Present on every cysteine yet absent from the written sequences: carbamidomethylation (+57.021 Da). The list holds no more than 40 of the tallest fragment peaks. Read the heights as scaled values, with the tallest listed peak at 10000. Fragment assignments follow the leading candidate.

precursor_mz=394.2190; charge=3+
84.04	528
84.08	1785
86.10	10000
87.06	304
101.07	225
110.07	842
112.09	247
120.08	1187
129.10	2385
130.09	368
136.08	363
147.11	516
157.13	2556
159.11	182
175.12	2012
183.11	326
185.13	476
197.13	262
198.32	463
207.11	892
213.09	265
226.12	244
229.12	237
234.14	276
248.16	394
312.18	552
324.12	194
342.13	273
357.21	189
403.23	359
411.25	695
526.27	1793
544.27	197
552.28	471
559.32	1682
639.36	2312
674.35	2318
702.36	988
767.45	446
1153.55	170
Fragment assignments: 86.10 is imm(L/I), 157.13 is a2, 639.36 is y5, 175.12 is y1, 526.27 is y4, 84.08 is imm(K-NH3), 110.07 is imm(H), 411.25 is y3, 312.18 is y2, 185.13 is b2, 767.45 is y6, 87.06 is imm(N), 112.09 is imm(R-NH3), 229.12 is internal-LD, 357.21 is internal-DKL
Best candidate: ALNDKLDVHR
Confidence: 0.99
Modifications: none | Precursor error: -0.7 ppm | Share of listed intensity explained: 61% | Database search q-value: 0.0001 | Measured neutral mass: 1179.635 Da

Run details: The origin of the sample is Schistosoma mansoni. Recorded for this sample: material: esophageal fragment; time: adult, 45 days after mouse infection. The proteins were cleaved with trypsin.